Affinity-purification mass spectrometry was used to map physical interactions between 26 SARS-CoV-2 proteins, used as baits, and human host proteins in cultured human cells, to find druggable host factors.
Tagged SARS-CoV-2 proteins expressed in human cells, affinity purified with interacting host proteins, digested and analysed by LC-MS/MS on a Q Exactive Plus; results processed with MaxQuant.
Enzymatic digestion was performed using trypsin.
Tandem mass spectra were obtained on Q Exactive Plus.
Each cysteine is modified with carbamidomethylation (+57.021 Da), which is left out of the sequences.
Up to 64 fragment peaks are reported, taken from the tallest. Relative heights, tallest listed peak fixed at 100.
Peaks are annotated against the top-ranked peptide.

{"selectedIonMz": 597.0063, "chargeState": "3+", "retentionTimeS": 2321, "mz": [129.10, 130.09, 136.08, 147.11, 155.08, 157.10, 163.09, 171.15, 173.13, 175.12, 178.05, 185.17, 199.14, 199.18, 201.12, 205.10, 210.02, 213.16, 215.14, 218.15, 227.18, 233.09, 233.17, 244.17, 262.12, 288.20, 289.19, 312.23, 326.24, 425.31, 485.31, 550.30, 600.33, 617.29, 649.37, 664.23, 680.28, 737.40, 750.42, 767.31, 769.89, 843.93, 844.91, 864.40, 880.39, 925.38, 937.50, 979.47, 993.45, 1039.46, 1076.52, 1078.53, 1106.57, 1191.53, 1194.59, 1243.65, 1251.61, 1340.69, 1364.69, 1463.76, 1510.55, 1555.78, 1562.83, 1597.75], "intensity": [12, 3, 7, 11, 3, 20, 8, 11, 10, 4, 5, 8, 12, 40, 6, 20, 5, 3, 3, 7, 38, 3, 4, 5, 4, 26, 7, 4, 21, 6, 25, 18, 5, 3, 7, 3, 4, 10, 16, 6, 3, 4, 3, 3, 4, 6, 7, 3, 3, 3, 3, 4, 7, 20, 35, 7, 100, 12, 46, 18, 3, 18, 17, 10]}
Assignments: 147.11 [y1]; 218.15 [y2]; 289.19 [y3]; 485.31 [y5]; 600.33 [y6]; 737.40 [y7]; 937.50 [y9]; 1194.59 [y11]; 1251.61 [y12]; 1364.69 [y13]; 1463.76 [y14]; 1562.83 [y15]; 227.18 [b2]; 326.24 [b3]; 425.31 [b4]; 129.10 [y1-H2O]; 130.09 [y1-NH3]; 201.12 [y2-NH3]; 199.18 [a2]; 155.08 [internal-GP]; 171.15 [internal-VV-CO]; 185.17 [internal-LV-CO]; 199.14 [internal-VV]; 213.16 [internal-LV]; 312.23 [internal-LVV]
Interpretation: LLVVIGPCSIHDPVAAK, very strong
Molecular formula: C81H137N21O22S; Mass error: +0.2 ppm; Share of listed intensity explained: 60%; Observed mass: 1787.997 Da; Residues whose order the peaks leave open: P7-C8, S9-I10, P13-V14